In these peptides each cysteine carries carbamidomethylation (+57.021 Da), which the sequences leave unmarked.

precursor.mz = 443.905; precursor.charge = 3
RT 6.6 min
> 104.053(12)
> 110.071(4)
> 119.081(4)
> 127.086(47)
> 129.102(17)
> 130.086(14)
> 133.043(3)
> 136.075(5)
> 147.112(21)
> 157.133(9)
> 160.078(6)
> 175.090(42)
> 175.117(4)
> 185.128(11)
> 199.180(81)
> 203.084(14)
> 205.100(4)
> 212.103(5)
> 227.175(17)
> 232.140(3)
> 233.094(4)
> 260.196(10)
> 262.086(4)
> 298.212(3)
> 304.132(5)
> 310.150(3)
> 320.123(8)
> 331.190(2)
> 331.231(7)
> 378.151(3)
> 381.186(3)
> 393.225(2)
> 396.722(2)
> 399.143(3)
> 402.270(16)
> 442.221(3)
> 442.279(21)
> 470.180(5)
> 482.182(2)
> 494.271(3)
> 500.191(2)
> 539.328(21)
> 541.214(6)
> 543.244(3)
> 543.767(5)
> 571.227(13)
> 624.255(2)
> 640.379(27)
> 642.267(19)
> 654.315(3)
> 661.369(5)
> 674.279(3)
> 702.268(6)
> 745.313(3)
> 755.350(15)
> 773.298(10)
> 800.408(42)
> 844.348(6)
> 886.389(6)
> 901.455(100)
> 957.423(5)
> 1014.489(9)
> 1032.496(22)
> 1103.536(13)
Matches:
1) IIAMTCTHAALK - very strong
Modifications: only the fixed ones
Bonds covered: 10 of 11
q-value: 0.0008
Measured neutral mass: 1328.693 Da
Peak identities: {"104.053": "Imm-M", "110.071": "Imm-H", "129.102": "y1-H2O", "130.086": "y1-NH3", "133.043": "Imm-C(cam)", "147.112": "y1", "157.133": "IA-CO internal", "175.090": "AM-CO internal", "185.128": "IA internal", "199.180": "a2", "203.084": "AM internal", "205.100": "MT-CO internal", "227.175": "b2", "233.094": "MT internal", "260.196": "y2", "262.086": "TC internal", "298.212": "b3", "304.132": "AMT internal", "310.150": "THA internal", "331.231": "y3", "381.186": "THAA internal", "393.225": "HAAL internal", "399.143": "CTH internal", "402.270": "y4", "442.221": "y8-H2O++", "470.180": "CTHA internal", "500.191": "TCTH internal", "539.328": "y5", "640.379": "y6", "800.408": "y7", "901.455": "y8", "1014.489": "y9-H2O", "1032.496": "y9", "1103.536": "y10"}

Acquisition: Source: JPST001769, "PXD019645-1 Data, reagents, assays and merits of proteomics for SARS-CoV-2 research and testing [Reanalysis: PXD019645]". The digestion used trypsin. The mass spectrometer was Orbitrap Fusion Lumos.